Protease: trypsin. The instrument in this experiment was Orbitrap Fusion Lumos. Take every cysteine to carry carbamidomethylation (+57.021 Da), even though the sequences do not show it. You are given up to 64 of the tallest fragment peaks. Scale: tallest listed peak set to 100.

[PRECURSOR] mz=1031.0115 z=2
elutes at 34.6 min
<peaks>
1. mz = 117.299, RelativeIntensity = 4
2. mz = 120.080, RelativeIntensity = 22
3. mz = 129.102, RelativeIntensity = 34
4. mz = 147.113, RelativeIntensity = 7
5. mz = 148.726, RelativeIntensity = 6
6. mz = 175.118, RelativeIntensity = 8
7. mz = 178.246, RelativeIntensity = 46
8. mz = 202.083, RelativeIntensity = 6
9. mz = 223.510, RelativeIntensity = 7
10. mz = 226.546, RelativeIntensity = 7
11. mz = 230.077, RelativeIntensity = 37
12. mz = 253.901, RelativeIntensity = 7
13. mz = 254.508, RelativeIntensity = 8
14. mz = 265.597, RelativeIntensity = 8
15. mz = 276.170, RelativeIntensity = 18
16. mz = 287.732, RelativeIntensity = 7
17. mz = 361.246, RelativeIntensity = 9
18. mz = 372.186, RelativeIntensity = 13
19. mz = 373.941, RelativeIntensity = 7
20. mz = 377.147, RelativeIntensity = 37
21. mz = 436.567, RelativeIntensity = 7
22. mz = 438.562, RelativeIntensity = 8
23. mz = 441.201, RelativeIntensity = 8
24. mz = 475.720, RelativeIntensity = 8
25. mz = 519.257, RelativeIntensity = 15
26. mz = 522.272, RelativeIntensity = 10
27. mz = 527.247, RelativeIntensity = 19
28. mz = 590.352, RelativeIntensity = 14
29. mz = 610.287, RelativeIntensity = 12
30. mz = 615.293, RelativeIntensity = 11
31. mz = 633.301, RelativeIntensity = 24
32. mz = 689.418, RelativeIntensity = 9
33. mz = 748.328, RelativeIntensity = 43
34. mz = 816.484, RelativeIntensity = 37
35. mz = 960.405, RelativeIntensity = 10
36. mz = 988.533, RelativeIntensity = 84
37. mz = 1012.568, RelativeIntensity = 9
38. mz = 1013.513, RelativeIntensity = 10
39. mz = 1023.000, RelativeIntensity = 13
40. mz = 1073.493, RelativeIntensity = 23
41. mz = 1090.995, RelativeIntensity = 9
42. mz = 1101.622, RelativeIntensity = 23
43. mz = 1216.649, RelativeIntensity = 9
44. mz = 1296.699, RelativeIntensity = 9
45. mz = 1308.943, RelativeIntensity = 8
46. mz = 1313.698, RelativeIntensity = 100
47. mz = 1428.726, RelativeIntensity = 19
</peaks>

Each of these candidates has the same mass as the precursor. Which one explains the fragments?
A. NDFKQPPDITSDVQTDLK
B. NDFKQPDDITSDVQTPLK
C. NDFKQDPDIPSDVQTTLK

Answer: C
Ion matches (b and y): 5 for A, 10 for B and 15 for C.

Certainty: 99%
Interpreted peaks: 1313.698 [y12] | 988.533 [y9] | 748.328 [b6] | 230.077 [b2] | 377.147 [b3] | 129.102 [y1-H2O] | 633.301 [b5] | 1073.493 [b9] | 1101.622 [y10] | 120.080 [imm(F)] | 527.247 [internal PSDVQ] | 1428.726 [y13] | 276.170 [internal FK] | 519.257 [internal DFKQ] | 590.352 [y5] | 372.186 [internal KQD] | 615.293 [b5-H2O] | 960.405 [b8] | 1216.649 [y11] | 689.418 [y6] | 361.246 [y3] | 441.201 [internal DPDI] | 147.113 [y1] | 202.083 [a2]